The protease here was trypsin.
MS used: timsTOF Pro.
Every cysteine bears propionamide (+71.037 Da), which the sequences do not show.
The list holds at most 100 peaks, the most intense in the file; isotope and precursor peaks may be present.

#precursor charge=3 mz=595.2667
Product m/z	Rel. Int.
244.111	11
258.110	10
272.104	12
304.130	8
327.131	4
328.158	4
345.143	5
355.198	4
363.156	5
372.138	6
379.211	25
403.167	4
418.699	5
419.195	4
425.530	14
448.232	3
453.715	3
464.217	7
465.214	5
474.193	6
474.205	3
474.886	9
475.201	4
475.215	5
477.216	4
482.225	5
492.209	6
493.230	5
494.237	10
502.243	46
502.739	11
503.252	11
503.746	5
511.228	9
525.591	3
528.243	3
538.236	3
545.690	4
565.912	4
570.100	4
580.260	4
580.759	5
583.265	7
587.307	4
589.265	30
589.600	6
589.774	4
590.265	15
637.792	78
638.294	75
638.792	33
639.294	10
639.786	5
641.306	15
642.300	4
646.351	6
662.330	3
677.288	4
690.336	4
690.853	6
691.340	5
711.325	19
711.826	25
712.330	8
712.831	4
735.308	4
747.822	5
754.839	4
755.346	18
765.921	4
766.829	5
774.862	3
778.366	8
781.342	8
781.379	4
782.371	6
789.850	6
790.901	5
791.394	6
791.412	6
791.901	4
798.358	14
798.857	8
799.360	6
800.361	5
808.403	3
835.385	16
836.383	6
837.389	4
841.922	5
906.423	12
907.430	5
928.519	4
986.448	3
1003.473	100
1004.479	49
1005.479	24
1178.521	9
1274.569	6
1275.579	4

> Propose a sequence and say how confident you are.
STSSFPCPAGHFN[+0.9840]GFR
P(correct): 99%
Lower-ranked matches: none close

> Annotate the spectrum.
258.11 → b3-H2O
345.14 → b4-H2O
379.21 → y3
419.20 → int SSFP
453.72 → y8^2
492.21 → b5-H2O
494.24 → y4
502.24 → y9^2
589.27 → y10^2
637.79 → y11^2
638.29 → y11^2 isotope
638.79 → y11^2 2nd isotope
639.29 → y11^2 3rd isotope
641.31 → y5
711.33 → y12^2
711.83 → y12^2 isotope
712.33 → y12^2 2nd isotope
712.83 → y12^2 3rd isotope
754.84 → y13^2
778.37 → y6
789.85 → y14-NH3^2
798.36 → y14^2
798.86 → y14^2 isotope
799.36 → y14^2 2nd isotope
835.39 → y7
836.38 → y7 isotope
837.39 → y7 2nd isotope
906.42 → y8
907.43 → y8 isotope
986.45 → y9-NH3
1003.47 → y9
1004.48 → y9 isotope
1005.48 → y9 2nd isotope
1274.57 → y11
1275.58 → y11 isotope

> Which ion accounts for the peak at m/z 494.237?
That's y4 at m/z 494.237, in other words the last 4 residues (NGFR), charge 1+.

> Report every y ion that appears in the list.
y3, y4, y5, y6, y7, y8, y9, y10, y11, y12, y13 and y14.

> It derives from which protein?
Galectin-3-binding protein (LGALS3BP, Q08380), residues 555 to 570.